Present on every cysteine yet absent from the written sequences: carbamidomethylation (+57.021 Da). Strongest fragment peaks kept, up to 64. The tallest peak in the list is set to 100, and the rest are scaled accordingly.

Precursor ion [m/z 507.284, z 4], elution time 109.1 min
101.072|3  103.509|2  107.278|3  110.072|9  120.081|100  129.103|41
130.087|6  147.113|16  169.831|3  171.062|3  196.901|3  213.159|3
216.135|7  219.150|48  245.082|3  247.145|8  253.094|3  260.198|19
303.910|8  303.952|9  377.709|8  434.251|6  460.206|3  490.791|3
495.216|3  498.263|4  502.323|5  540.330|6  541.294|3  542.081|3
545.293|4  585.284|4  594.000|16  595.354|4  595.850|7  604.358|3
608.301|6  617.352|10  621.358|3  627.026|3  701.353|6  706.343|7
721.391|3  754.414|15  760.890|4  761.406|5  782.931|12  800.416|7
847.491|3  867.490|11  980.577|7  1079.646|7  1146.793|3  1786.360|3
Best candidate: FVSKDELQVLLHDLELK (90%)
Elemental formula: C93H152N22O28
Calculated monoisotopic mass: 2025.1146 Da
Matched intensity: 80%
Backbone bonds with an ion: 13 of 16
From protein: SUN domain-containing protein 1 (Sun1, Q9D666)
Protein's organism: Mus musculus
Residues the ladder does not order: S3-K4, D5-E6, L14-E15
Peak annotations: 101.072 imm Q, 110.072 imm H, 120.081 imm F, 129.103 y1-H2O+, 130.087 y1-NH3+, 147.113 y1+, 213.159 int VL, 216.135 int SK, 219.150 a2+, 247.145 b2+, 253.094 int HD, 260.198 y2+, 377.709 y6++, 434.251 y7++, 460.206 int SKDE, 490.791 y8++, 502.323 y4+, 540.330 y9++, 594.000 y15+++, 595.354 y10-H2O++, 595.850 y10-NH3++, 604.358 y10++, 617.352 y5+, 627.026 y16+++, 706.343 b6+, 754.414 y6+, 782.931 y13++, 867.490 y7+, 980.577 y8+, 1079.646 y9+

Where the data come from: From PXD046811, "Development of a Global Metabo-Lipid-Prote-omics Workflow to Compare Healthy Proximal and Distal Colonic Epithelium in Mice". Species of origin: Mus musculus. Conditions of this sample: genotype: wild type; health: healthy. Peptides were produced with trypsin as the protease. Fragmentation by HCD; spectra measured on Q Exactive HF-X.